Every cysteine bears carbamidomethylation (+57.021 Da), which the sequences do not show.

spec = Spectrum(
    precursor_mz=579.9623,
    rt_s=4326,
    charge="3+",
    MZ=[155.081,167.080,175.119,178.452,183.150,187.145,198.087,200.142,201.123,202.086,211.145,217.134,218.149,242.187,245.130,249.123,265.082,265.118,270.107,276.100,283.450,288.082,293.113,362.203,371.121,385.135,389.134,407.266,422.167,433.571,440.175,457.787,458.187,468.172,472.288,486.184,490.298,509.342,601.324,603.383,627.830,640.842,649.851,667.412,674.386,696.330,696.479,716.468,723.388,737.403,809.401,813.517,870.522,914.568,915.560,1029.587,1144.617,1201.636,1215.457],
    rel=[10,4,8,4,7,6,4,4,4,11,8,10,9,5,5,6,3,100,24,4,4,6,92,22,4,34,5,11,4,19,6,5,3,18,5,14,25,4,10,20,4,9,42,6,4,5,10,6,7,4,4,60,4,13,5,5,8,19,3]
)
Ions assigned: int. PG at 155.081; int. PI-CO at 183.150; y2-NH3 at 201.123; int. PI at 211.145; int. FP-CO at 217.134; y2 at 218.149; int. IK at 242.187; int. FP at 245.130; a2 at 265.118; int. PGD at 270.107; int. GDD at 288.082; b2 at 293.113; y4 at 362.203; int. PGDD at 385.135; y8^2+ at 407.266; b3-H2O at 422.167; y13^3+ at 433.571; b3 at 440.175; y9^2+ at 457.787; y5-H2O at 472.288; int. PGDDT at 486.184; y5 at 490.298; int. PIIKG at 509.342; y12^2+ at 601.324; y6 at 603.383; y13-H2O^2+ at 640.842; y13^2+ at 649.851; y7 at 716.468; y14^2+ at 723.388; y8 at 813.517; y9 at 914.568; y10 at 1029.587; y11 at 1144.617; y12 at 1201.636
Peptide candidates:
1. YEFPGDDTPIIKGSAK (confident)
Molecular formula: C79H120N18O26 | Calculated mass: 1736.8621 Da | Explained intensity: 82% | Bonds covered: 12 of 15 | From protein: Elongation factor Tu (tuf1, Q1LI13) | Taxon: Cupriavidus metallidurans

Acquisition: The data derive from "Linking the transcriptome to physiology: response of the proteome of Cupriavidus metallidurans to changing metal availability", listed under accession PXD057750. Taxonomy: Cupriavidus metallidurans CH34. Recorded for this sample: medium: Tris-buffered mineral salt medium with sodium gluconate. Proteins were cut into peptides with trypsin. Spectra were acquired by HCD fragmentation; the instrument was Orbitrap Exploris 480.